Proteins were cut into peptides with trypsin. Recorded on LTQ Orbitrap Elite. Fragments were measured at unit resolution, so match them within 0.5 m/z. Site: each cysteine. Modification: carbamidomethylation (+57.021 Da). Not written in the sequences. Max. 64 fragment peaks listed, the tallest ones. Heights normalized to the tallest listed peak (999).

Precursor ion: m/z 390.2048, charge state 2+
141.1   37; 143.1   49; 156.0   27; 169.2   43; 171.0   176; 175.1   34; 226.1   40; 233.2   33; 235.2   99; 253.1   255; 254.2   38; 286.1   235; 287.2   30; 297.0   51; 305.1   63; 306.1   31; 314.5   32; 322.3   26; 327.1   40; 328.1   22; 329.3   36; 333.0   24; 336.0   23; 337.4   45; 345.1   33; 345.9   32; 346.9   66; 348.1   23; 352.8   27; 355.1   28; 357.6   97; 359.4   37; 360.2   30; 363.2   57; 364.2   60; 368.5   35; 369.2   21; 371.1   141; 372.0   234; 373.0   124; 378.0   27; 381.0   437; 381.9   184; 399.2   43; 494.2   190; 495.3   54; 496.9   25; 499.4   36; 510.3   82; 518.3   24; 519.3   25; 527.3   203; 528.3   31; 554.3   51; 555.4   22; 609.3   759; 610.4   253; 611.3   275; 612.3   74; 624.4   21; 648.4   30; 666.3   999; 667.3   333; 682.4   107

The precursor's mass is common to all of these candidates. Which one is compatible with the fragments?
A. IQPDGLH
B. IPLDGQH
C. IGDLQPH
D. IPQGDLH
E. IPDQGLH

Final answer: C, IGDLQPH. b and y ions with a match: 3 for A, 3 for B, 12 for C, 3 for D and 3 for E.

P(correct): 99%
Fragment annotation: 156.0 y1, 253.1 y2, 494.2 y4, 609.3 y5, 666.3 y6, 171.0 b2, 286.1 b3, 399.2 b4, 527.3 b5, 624.4 b6, 363.2 y3-18, 510.3 b5-17, 143.1 a2, 381.0 precursor-18^2+, 495.3 y4 isotope, 528.3 b5 isotope, 610.4 y5 isotope, 667.3 y6 isotope